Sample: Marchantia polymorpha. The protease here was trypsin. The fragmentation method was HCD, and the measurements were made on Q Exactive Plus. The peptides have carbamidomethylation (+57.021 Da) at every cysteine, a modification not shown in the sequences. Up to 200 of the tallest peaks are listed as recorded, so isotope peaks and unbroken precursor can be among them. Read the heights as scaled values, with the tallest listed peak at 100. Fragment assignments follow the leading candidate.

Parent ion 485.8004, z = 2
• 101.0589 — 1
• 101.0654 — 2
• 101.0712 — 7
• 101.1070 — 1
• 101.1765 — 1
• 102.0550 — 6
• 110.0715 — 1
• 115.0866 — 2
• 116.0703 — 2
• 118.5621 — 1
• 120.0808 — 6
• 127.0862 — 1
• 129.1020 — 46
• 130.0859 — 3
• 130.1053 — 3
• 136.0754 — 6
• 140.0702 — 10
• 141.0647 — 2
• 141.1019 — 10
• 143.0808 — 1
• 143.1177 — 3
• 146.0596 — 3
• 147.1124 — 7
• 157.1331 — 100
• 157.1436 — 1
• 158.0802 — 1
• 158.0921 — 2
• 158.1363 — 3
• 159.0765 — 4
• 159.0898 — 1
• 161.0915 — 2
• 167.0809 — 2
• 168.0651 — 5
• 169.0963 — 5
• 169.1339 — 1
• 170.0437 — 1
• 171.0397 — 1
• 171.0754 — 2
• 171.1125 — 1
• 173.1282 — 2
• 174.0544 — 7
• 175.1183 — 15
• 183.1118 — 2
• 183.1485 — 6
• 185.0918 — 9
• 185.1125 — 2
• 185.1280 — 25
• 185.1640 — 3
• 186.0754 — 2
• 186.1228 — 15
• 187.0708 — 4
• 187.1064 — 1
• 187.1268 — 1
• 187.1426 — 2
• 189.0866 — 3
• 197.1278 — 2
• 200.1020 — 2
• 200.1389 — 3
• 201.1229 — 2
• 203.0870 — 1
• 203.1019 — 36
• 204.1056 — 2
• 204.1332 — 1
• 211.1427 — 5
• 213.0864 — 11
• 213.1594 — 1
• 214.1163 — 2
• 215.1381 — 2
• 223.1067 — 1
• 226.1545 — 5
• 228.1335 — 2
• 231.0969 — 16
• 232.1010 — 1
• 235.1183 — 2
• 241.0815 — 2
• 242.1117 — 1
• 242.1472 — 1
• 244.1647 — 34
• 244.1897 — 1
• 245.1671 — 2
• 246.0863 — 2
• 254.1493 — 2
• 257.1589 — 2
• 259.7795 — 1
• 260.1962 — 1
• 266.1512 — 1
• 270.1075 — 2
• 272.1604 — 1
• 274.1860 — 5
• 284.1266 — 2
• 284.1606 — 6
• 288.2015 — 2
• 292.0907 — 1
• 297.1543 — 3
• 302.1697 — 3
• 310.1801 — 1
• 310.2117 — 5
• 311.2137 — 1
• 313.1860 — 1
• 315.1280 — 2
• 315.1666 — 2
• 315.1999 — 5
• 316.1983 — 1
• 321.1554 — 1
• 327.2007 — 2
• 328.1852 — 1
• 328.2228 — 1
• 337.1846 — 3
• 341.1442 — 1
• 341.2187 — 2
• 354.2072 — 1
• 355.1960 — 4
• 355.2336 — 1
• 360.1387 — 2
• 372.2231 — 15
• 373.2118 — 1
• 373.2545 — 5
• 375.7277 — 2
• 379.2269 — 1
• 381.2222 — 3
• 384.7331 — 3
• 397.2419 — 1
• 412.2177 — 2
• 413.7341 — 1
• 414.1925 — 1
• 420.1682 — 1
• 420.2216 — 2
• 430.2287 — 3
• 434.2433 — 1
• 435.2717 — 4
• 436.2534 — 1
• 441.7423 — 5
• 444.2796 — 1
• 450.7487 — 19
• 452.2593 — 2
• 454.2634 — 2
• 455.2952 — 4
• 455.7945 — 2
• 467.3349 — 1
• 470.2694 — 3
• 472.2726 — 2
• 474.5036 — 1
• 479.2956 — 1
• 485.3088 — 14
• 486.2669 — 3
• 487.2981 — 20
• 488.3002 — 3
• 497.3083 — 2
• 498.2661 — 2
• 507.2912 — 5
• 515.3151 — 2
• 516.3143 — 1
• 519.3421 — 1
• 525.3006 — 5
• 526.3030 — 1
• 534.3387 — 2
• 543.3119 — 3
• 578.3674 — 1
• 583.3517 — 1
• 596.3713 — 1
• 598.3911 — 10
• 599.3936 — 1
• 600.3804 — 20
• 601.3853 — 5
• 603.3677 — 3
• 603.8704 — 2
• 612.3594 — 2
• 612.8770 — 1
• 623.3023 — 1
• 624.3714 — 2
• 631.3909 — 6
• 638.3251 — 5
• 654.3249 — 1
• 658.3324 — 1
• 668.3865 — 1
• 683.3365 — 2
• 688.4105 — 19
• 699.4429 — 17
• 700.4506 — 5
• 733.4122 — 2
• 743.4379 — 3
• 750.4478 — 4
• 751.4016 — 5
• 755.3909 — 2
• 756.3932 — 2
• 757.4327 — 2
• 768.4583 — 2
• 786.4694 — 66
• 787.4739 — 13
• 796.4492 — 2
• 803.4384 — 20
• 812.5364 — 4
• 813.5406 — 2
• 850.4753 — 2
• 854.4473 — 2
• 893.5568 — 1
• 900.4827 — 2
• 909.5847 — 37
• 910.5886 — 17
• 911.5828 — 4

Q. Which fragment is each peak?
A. 147.1124 is y1+, 244.1647 is y2+, 315.1999 is y3+, 372.2231 is y4+, 598.3911 is y6+, 699.4429 is y7+, 786.4694 is y8+, 185.1280 is b2+, 272.1604 is b3+, 129.1020 is y1-H2O+, 130.0859 is y1-NH3+, 226.1545 is y2-H2O+, 341.2187 is y7-H2O++, 768.4583 is y8-H2O+, 384.7331 is y8-H2O++, 254.1493 is b3-H2O+, 355.1960 is b4-H2O+, 157.1331 is a2+, 242.1472 is internal LGA, 284.1606 is internal IST-H2O, 302.1697 is internal IST, 310.2117 is internal TLL-H2O, 328.2228 is internal TLL, 355.2336 is internal LLGA, 101.1070 is imm(K), 130.1053 is y1-H2O+ isotope, 245.1671 is y2+ isotope, 311.2137 is internal TLL-H2O isotope, 599.3936 is y6+ isotope, 700.4506 is y7+ isotope, 787.4739 is y8+ isotope

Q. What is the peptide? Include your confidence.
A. AISTLLGAPK
Match probability: 99%
Looks chimeric with: TEEGKPLVLNVVR, charge 3, m/z 485.28; its peaks: 175.1183 is y1+, 231.0969 is b2+, 274.1860 is y2+, 360.1387 is b3+, 373.2545 is y3+, 487.2981 is y4+, 600.3804 is y5+, 755.3909 is b7+, 812.5364 is y7+, 909.5847 is y8+